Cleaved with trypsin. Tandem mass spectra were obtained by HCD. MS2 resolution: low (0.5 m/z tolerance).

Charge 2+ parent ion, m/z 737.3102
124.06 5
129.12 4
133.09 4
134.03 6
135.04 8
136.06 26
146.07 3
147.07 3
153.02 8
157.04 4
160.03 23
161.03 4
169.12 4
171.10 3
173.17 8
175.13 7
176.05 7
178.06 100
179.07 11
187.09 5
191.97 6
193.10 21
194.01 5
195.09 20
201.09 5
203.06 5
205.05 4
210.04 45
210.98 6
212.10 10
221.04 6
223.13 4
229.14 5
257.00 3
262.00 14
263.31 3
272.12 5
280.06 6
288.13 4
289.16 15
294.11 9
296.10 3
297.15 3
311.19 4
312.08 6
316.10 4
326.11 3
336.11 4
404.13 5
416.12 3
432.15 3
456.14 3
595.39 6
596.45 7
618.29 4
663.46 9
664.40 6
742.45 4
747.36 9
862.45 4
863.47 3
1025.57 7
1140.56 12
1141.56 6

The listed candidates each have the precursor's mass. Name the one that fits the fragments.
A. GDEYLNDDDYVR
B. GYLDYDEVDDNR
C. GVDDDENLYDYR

GYLDYDEVDDNR, candidate B. Matched fragment ions of the b and y series: 2 for A, 10 for B and 3 for C.

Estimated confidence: very high
Peak assignments: 136.06 [imm Y]; 157.04 [y1-H2O]; 175.13 [y1]; 193.10 [a2]; 203.06 [b2-H2O]; 221.04 [b2]; 272.12 [y2-NH3]; 289.16 [y2]; 316.10 [b3-H2O]; 404.13 [y3]; 618.29 [y5]; 747.36 [y6]; 862.45 [y7]; 1025.57 [y8]; 1140.56 [y9]; 1141.56 [y9 13C]